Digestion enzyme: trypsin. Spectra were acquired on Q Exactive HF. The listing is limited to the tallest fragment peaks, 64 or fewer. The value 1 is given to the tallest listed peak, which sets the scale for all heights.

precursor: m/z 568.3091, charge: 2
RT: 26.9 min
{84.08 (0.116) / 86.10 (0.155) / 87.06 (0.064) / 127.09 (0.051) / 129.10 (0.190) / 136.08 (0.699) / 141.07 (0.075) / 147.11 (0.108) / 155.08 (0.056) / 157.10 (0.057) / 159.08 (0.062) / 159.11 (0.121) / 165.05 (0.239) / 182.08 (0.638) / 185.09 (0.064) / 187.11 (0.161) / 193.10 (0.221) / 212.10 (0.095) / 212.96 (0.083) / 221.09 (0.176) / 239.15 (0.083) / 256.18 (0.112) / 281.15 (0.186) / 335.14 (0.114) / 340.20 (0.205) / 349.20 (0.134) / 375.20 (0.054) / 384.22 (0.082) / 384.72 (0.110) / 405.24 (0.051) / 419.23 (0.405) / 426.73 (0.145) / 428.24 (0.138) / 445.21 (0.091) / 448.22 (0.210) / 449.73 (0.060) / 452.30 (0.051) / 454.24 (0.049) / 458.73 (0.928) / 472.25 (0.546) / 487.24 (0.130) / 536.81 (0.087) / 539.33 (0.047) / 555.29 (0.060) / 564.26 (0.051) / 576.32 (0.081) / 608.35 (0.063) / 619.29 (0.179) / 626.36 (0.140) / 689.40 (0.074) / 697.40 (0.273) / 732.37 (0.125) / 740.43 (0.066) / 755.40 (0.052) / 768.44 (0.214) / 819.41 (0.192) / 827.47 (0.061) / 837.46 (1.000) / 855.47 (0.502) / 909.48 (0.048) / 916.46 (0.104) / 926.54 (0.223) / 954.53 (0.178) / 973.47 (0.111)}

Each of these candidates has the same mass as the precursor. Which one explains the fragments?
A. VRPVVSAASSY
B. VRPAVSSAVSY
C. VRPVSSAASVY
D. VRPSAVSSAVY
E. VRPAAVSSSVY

C

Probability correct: 99%
Labelled peaks: y1+ = 182.08, y2+ = 281.15, b2+ = 256.18, b4+ = 452.30, b5+ = 539.33, b6+ = 626.36, b7+ = 697.40, b7++ = 349.20, b8+ = 768.44, b8++ = 384.72, b9+ = 855.47, b9++ = 428.24, b10+ = 954.53, b2-NH3+ = 239.15, b6-H2O+ = 608.35, b7-H2O++ = 340.20, b9-H2O+ = 837.46, b9-H2O++ = 419.23, a9+ = 827.47, a10+ = 926.54, internal SA-H2O = 141.07, internal SA = 159.08, internal VS-CO = 159.11, internal VS = 187.11, immonium Y = 136.08